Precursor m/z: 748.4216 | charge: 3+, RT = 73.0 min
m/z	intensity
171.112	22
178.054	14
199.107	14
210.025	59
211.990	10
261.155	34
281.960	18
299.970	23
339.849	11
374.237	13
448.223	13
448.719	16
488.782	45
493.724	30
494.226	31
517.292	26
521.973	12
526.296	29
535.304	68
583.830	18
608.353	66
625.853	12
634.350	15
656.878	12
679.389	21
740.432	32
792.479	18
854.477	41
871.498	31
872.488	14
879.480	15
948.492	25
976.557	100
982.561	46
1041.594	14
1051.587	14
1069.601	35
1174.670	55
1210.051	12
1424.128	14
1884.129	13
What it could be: {"VLREIENKSPTPSIAPHLNK": 0.99}
Modified residues: none | Error: -0.2 ppm | Intensity explained: 62% | Bonds covered: 11 of 19 | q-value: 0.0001 | Order not shown by the fragments: V1-E6, P12-S13, P16-H17, N19-K20
Ions assigned: 171.112 int PT-CO, 199.107 int PT, 261.155 y2, 374.237 y3, 488.782 y9²⁺, 526.296 b9-H2O²⁺, 535.304 b9²⁺, 583.830 b10²⁺, 608.353 y5, 634.350 b11²⁺, 679.389 y6, 740.432 b6, 792.479 y7, 854.477 b7, 976.557 y9, 982.561 b8, 1051.587 b9-H2O, 1069.601 b9, 1174.670 y11

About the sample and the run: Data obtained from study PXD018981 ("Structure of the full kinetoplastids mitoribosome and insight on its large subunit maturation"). Species in the dataset: Leishmania tarentolae and Trypanosoma cruzi cruzi. For digestion, trypsin was used. Recorded on Q Exactive.